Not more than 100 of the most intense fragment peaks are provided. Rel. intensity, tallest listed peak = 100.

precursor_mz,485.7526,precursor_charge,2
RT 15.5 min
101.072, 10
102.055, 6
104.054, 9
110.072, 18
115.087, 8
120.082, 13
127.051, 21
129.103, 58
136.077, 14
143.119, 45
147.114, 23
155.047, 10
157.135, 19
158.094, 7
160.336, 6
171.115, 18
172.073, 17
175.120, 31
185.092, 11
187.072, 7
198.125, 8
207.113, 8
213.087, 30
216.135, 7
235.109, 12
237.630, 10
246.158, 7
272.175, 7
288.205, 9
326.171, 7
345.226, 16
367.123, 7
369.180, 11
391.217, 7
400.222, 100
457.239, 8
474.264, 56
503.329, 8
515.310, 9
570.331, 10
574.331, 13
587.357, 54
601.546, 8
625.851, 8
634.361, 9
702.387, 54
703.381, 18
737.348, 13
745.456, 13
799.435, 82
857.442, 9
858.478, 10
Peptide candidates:
- GNPDIEAVR, 99%
Modified residues: none; Molecular formula: C40H67N13O15; Mass error: +2.8 ppm; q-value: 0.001; Source protein: UDP-N-acetylmuramoyl-tripeptide--D-alanyl-D-alanine ligase (murF, A0A4V0YQL1); Position in protein: 22-30; Observed mass: 969.491 Da; Order not shown by the fragments: A7-V8
Ion assignments:
y1	175.120
y3	345.226
y4	474.264
y5	587.357
y6	702.387
y7	799.435
y7 2+	400.222
y8 2+	457.239
b2	172.073
y1-NH3	158.094
y5-NH3	570.331
y7-H2O 2+	391.217
b2-NH3	155.047
b4-NH3	367.123
AV-CO internal	143.119
AV internal	171.115
PD-CO internal	185.092
PD internal	213.087
PDI internal	326.171
immonium E	102.055

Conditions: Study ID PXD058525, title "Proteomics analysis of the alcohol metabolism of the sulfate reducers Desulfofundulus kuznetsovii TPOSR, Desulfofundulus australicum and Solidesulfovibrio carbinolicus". The sample: material: cells; genotype: wild type; treatment: electron donor: methanol; dose: 20 mM; medium: sulfate basal medium with cobalt and vitamin B12; time: mid-exponential phase. Enzyme: trypsin. The mass spectrometer used was Orbitrap Exploris 480, with HCD as the fragmentation method.